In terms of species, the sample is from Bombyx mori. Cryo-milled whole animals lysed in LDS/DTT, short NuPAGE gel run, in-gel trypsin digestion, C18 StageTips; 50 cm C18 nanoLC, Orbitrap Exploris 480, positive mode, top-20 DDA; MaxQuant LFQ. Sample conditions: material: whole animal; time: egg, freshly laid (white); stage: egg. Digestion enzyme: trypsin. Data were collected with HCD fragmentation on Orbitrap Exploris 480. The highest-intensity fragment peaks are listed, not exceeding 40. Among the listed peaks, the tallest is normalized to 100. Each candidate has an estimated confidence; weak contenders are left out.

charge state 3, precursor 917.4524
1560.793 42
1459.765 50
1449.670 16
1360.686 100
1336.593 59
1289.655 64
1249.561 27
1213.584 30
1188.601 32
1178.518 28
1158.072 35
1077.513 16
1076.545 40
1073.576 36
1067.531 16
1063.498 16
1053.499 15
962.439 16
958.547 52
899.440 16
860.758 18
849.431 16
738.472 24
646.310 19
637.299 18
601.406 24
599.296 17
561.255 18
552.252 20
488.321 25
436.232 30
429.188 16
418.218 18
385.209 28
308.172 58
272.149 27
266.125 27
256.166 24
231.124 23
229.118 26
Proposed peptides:
- K(+42.01)HQYPVEEHTVATDDGYHLTVLR [0.60]
- (+42.01)-KHQYPVEEHTVATDDGYHLTVLR [0.30]
Source protein: Egg-specific protein (693022, Q17219)
Residues: 198-220
Taxon: Bombyx mori
Precursor neutral mass: 2749.335 Da
What each peak is (first sequence):
  229.12 internal-VE
  266.13 internal-HQ
  308.17 b2
  418.22 b3-H2O
  429.19 internal-HQY
  436.23 b3
  488.32 y4
  599.30 b4
  601.41 y5
  637.30 b10-H2O^2
  646.31 b10^2
  738.47 y6
  849.43 y15^2
  860.76 y22^3
  958.55 y8
  1053.50 b8
  1067.53 y19-H2O^2
  1073.58 y9
  1076.55 y19^2
  1158.07 y20^2
  1188.60 y10
  1213.58 y21-NH3^2
  1289.66 y11
  1360.69 y12
  1459.77 y13
  1560.79 y14